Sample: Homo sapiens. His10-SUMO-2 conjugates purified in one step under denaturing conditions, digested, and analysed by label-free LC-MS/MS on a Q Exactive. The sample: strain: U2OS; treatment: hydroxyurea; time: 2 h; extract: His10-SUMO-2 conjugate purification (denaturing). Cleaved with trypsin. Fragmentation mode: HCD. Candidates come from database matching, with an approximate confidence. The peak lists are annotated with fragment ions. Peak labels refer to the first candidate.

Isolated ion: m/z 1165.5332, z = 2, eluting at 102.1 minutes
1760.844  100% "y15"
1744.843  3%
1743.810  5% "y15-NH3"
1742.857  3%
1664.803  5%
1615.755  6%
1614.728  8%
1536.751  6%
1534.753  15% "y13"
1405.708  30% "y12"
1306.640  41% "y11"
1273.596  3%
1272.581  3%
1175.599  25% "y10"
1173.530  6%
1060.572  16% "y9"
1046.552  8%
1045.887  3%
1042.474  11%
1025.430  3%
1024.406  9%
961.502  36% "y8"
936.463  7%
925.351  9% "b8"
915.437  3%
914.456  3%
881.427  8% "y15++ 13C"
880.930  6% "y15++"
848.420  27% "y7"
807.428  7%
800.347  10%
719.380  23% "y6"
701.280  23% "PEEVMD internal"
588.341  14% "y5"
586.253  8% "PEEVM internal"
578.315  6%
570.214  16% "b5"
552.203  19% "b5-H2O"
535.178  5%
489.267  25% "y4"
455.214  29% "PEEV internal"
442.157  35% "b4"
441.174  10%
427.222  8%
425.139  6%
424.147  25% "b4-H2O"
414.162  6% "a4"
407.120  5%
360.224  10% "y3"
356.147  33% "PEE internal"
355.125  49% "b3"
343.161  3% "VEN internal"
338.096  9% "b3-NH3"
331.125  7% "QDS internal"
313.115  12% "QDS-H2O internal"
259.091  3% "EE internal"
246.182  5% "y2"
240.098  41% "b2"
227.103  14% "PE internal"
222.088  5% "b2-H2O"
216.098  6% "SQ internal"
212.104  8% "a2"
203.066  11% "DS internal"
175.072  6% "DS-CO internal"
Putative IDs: {"(-17.03)-QQDSQPEEVMDVLEMVENVK": "confident"}
Calculated monoisotopic mass: 2329.0454 Da | Explained intensity: 84% | Backbone bonds with an ion: 16 of 19 | From protein: Pinin (PNN, Q9H307) | Protein positions: 378-397 | Observed mass: 2329.052 Da | Stretches of unproven order: Q1-Q2, P6-E7, V19-K20